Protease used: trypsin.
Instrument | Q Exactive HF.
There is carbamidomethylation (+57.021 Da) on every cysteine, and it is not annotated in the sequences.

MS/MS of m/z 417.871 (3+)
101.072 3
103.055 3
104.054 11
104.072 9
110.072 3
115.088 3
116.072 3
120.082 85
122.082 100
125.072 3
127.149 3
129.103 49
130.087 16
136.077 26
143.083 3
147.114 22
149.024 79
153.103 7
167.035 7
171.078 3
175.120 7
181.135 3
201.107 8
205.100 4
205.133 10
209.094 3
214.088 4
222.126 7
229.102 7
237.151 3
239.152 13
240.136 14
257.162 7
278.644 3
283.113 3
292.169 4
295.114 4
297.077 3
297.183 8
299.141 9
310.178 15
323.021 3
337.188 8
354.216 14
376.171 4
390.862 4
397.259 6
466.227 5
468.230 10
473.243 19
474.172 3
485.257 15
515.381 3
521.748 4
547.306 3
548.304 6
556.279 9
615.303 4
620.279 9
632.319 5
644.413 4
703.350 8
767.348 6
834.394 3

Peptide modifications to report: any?
Yes. Present: oxidation on M6.

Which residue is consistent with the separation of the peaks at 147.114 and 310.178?
A residue mass of 163.063, that of tyrosine (Y), matches the observed gap of 163.064.

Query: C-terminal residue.
Lysine [K].

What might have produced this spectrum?
1) KQPMFM(+15.99)YYK (0.99)

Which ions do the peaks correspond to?
ion	m/z
Q immonium	101.072
M immonium	104.054
F immonium	120.082
y1-H2O	129.103
y1-NH3	130.087
Y immonium	136.077
y1	147.114
internal PM-CO	201.107
internal PM	229.102
b2-H2O	239.152
b2-NH3	240.136
b2	257.162
y2-H2O	292.169
internal FM(+15.99)	295.114
y2	310.178
b3-NH3	337.188
b3	354.216
internal PMF	376.171
b4-NH3	468.230
y3	473.243
internal M(+15.99)YY	474.172
b4	485.257
y4-CH4SO	556.279
b5-NH3	615.303
y4	620.279
y5-CH4SO	703.350
y5	767.348
y6-CH4SO	834.394

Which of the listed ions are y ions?
y1, y2, y3, y4 and y5.

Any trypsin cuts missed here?
Yes; the enzyme missed 1, after K1.